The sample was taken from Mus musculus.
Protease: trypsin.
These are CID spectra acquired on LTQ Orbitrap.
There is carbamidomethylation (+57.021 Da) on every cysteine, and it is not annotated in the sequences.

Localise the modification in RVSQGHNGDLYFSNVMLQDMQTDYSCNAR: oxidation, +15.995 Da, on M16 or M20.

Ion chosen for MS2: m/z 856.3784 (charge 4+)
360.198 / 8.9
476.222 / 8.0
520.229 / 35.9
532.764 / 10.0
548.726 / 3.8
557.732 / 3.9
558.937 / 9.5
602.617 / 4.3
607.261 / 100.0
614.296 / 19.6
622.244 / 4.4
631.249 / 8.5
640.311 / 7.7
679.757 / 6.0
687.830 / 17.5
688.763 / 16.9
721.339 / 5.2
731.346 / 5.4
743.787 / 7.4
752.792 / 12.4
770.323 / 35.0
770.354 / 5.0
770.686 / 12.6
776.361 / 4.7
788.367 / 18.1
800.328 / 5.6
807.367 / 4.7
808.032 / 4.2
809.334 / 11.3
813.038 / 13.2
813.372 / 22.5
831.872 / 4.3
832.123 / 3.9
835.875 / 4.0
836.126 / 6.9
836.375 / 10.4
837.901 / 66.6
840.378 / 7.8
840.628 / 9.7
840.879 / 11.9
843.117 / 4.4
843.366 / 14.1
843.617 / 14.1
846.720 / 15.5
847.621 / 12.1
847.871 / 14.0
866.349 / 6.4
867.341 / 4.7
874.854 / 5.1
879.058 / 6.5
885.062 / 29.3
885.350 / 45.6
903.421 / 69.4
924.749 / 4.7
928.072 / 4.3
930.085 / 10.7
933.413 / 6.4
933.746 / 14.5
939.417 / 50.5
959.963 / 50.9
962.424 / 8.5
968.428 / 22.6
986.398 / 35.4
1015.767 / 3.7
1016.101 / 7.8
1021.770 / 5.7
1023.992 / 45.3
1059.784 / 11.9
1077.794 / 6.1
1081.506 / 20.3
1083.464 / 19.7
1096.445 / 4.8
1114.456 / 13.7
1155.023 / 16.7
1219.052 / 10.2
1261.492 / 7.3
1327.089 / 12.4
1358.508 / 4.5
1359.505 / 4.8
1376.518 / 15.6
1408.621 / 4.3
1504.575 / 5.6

The ions b_16^2+ at 903.421, b_17^2+ at 959.963 and b_18^2+ at 1023.992 fit M20 and not M16. The modified residue is M20: RVSQGHNGDLYFSNVMLQDM[Oxidation]QTDYSCNAR.

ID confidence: 99%
Fragment ions:
- 360.198: y_3
- 520.229: y_4
- 607.261: y_5
- 770.323: y_6
- 885.350: y_7
- 986.398: y_8
- 1114.456: y_9
- 557.732: y_9^2+
- 1261.492: y_10
- 631.249: y_10^2+
- 1376.518: y_11
- 688.763: y_11^2+
- 1504.575: y_12
- 752.792: y_12^2+
- 809.334: y_13^2+
- 874.854: y_14^2+
- 476.222: b_9^2+
- 532.764: b_10^2+
- 614.296: b_11^2+
- 687.830: b_12^2+
- 731.346: b_13^2+
- 788.367: b_14^2+
- 837.901: b_15^2+
- 558.937: b_15^3+
- 903.421: b_16^2+
- 602.617: b_16^3+
- 959.963: b_17^2+
- 640.311: b_17^3+
- 1023.992: b_18^2+
- 1081.506: b_19^2+
- 721.339: b_19^3+
- 1155.023: b_20^2+
- 770.354: b_20^3+
- 1219.052: b_21^2+
- 813.038: b_21^3+
- 846.720: b_22^3+
- 1327.089: b_23^2+
- 885.062: b_23^3+
- 1408.621: b_24^2+
- 939.417: b_24^3+
- 968.428: b_25^3+
- 1021.770: b_26^3+
- 1059.784: b_27^3+
- 1083.464: b_28^3+
- 867.341: y_7-18
- 1096.445: y_9-18
- 548.726: y_9-18^2+
- 622.244: y_10-18^2+
- 1358.508: y_11-18
- 679.757: y_11-18^2+
- 743.787: y_12-18^2+
- 800.328: y_13-18^2+
- 840.378: precursor-64^4+
- 770.686: b_20^3+ isotope
- 813.372: b_21^3+ isotope
- 840.628: precursor-64^4+ isotope
- 840.879: precursor-64^4+ 2nd isotope
- 1359.505: y_11-18 isotope